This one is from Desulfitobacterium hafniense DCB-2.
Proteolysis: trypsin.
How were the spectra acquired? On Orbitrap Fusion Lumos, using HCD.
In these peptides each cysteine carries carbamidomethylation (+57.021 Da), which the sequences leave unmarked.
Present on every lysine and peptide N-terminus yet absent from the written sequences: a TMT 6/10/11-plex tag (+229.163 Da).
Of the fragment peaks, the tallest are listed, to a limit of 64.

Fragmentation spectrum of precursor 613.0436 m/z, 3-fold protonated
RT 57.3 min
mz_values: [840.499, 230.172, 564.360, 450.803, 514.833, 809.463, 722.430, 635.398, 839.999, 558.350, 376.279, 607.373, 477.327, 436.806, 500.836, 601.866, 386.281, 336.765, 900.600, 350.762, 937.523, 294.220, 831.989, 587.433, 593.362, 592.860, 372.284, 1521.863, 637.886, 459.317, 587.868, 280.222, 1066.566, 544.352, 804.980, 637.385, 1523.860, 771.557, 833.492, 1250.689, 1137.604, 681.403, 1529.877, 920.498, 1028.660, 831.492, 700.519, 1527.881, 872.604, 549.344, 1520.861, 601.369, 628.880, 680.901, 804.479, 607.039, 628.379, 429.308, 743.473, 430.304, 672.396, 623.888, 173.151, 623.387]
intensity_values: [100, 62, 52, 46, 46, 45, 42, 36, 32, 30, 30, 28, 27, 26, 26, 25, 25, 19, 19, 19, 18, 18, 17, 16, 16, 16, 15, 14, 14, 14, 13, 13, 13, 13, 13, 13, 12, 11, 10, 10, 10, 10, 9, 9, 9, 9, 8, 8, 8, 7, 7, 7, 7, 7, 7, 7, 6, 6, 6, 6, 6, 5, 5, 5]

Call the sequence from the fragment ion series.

The precursor's neutral mass is 1836.109 Da, given m/z 613.0436 and charge 3+.

y ladder, starting at 19.018 for water plus a proton, read from the C-terminus:
y1 376.279: +357.261 = K(+229.16)
y2 477.327: +101.048 = T
y3 564.360: +87.033 = S
y4 635.398: +71.038 = A
y5 722.430: +87.032 = S
y6 809.463: +87.033 = S
y7 937.523: +128.060 = Q
y8 1066.566: +129.043 = E
y9 1137.604: +71.038 = A
y10 1250.689: +113.085 = L/I
Difference between MH+ and the last y ion: 586.43 = K(+229.16) with the terminal +229.16

From the N-terminus, the b series, with one proton (1.007) as its origin:
b1 587.433: +586.426 = K(+229.16) with the terminal +229.16
b2 700.519: +113.086 = L/I
b3 771.557: +71.038 = A
b4 900.600: +129.043 = E
b5 1028.660: +128.060 = Q

The matching peptide is KLAEQSSASTK; 1836.093 Da is its calculated mass. These steps cannot tell L from I.

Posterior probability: 99%
Annotated peaks:
230.172  tag ion
294.220  b1 2+
350.762  b2 2+
376.279  y1
386.281  b3 2+
450.803  b4 2+
459.317  y2-H2O
477.327  y2
514.833  b5 2+
549.344  b6-H2O 2+
558.350  b6 2+
564.360  y3
587.433  b1
592.860  b7-H2O 2+
593.362  b7-H2O 2+ isotope
601.866  b7 2+
607.039  p-H2O 3+
607.373  p-NH3 3+
628.379  b8-H2O 2+
628.880  b8-H2O 2+ isotope
635.398  y4
637.385  b8 2+
637.886  b8 2+ isotope
680.901  b9 2+
681.403  b9 2+ isotope
700.519  b2
722.430  y5
771.557  b3
809.463  y6
872.604  a4
900.600  b4
920.498  y7-NH3
937.523  y7
1028.660  b5
1066.566  y8
1137.604  y9
1250.689  y10